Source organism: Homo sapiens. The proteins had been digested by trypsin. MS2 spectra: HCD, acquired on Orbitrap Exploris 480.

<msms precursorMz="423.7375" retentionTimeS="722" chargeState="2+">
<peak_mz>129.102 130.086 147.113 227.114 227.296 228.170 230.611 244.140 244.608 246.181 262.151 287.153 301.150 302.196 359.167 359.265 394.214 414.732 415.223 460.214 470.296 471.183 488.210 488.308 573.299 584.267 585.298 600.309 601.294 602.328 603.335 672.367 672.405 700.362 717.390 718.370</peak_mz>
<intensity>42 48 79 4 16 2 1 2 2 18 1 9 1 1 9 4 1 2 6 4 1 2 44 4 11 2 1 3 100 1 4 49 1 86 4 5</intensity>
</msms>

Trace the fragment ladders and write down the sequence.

The precursor's neutral mass is 845.460 Da, given m/z 423.7375 and charge 2+.

y series, read from the C-terminus, beginning at water plus a proton (19.018):
y1 147.113: +128.095 = K
y2 246.181: +99.068 = V
y3 359.265: +113.084 = L/I
y4 488.308: +129.043 = E
y5 603.335: +115.027 = D
From the final y ion to the whole peptide (MH+): 243.13 = a gap, perhaps D + K, or R + S

Series: b; read from: N-terminus; start: a proton (1.007):
b2 244.140: +243.133 = a gap, perhaps D + K, or R + S
b3 359.167: +115.027 = D
b4 488.210: +129.043 = E
b5 601.294: +113.084 = L/I
b6 700.362: +99.068 = V
Gap from the last b ion to MH+ - H2O: 128.10 = K

Combined: <gap 243.133>DELVK. These steps give only the mass of each gap. Read L as L or I.

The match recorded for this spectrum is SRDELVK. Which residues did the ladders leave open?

- SR: calculated 243.133, observed 243.133
Its calculated mass is 845.461 Da, and the precursor gives 845.460.

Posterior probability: 98%
Fragment ions: 147.113 y1, 246.181 y2, 359.265 y3, 488.308 y4, 603.335 y5, 244.140 b2, 359.167 b3, 488.210 b4, 244.608 b4++, 601.294 b5, 301.150 b5++, 700.362 b6, 129.102 y1-H2O, 130.086 y1-NH3, 228.170 y2-H2O, 470.296 y4-H2O, 227.114 b2-NH3, 471.183 b4-NH3, 584.267 b5-NH3, 460.214 a4, 573.299 a5, 672.367 a6, 414.732 prec-H2O++, 415.223 prec-NH3++